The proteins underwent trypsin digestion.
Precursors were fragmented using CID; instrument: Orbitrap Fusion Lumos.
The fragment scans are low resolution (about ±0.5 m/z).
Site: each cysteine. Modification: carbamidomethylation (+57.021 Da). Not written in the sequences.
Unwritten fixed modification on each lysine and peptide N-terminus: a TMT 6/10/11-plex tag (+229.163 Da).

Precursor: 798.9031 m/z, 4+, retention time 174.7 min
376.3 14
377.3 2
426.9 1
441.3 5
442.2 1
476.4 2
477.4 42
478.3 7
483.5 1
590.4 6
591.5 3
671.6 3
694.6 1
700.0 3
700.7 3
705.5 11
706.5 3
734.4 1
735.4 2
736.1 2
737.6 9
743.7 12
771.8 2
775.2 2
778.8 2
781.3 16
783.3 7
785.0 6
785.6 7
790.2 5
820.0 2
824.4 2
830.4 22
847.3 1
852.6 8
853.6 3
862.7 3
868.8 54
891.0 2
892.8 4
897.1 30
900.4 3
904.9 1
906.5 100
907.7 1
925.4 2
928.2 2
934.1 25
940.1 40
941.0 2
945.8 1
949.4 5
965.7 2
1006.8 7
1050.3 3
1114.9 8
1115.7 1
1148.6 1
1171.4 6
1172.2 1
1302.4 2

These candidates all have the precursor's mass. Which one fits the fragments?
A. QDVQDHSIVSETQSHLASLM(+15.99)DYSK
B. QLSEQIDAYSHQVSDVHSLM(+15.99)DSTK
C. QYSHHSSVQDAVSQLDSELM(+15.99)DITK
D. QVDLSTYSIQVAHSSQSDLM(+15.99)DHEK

QYSHHSSVQDAVSQLDSELM(+15.99)DITK, candidate C. A count of matched b and y ions gives 11 for A, 9 for B, 30 for C and 5 for D.

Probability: 0.99
Fragment matches: 376.3 = y1, 477.4 = y2, 590.4 = y3, 705.5 = y4, 852.6 = y5, 965.7 = y6, 700.0 = b10^2+, 785.0 = b12^2+, 892.8 = b14^2+, 1006.8 = b16^2+, 1050.3 = b17^2+, 1114.9 = b18^2+, 743.7 = b18^3+, 1171.4 = b19^2+, 781.3 = b19^3+, 830.4 = b20^3+, 868.8 = b21^3+, 906.5 = b22^3+, 934.1 = b23-H2O^3+ or b23-NH3^3+, 940.1 = b23^3+ or b15-H2O^2+, 377.3 = y1 13C, 478.3 = y2 13C, 706.5 = y4 13C